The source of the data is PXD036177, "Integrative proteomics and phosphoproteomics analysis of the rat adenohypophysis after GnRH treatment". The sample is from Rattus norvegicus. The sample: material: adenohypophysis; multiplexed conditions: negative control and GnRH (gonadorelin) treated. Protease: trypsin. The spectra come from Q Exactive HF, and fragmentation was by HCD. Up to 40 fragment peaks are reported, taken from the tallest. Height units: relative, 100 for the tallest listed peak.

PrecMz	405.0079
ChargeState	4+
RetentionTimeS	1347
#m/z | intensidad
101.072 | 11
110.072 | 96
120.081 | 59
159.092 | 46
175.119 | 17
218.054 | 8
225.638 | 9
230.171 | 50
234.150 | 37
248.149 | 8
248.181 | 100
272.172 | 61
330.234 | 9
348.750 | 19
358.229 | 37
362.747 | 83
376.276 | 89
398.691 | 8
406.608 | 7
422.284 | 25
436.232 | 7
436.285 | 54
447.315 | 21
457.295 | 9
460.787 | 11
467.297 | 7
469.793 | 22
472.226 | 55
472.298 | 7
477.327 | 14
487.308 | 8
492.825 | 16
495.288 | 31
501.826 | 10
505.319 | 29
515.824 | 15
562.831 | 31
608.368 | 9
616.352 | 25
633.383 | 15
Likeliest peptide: [TMT6plex]-K[TMT6plex]HFLQEK[TMT6plex]
Chance of being right: 99%
Chemical formula: C67[13C]12H128N15[15N]3O17 | Theoretical neutral mass: 1616.0018 Da | Precursor error: +0.4 ppm | Cleavages seen: 5 of 6 | Protein match: Interferon gamma inducible protein, isoform CRA_a (Ifi47, A6HDU9) | Species: Rattus norvegicus | Residues the ladder does not order: K1-H2
Ions assigned: [(101.072, "imm Q"), (110.072, "imm H"), (120.081, "imm F"), (230.171, "intact tag"), (362.747, "b2++"), (376.276, "y1"), (436.285, "b3++"), (487.308, "y2-H2O"), (492.825, "b4++"), (505.319, "y2"), (616.352, "y3-NH3"), (633.383, "y3")]